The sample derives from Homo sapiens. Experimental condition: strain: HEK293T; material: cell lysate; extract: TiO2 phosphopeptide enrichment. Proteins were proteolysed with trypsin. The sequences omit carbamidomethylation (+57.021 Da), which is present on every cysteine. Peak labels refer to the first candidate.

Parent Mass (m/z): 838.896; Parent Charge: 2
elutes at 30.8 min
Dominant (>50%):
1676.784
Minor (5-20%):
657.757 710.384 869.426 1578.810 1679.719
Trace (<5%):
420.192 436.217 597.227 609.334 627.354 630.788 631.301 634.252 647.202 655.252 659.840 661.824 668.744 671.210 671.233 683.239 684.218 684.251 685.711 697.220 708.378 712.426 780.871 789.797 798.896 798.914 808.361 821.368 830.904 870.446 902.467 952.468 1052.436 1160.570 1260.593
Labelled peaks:
869.426  y7
627.354  b5
808.361  b6 +T(ph)
1160.570  b10
952.468  y8-H3PO4
661.824  y11-H3PO4^2
609.334  b5-H2O
710.384  b6-H3PO4
1676.784  prec
Proposed sequence: KQEQLT(ph)PGVVY(ph)VR [highly likely]
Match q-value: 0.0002
Taxon: Homo sapiens
Observed mass: 1675.777 Da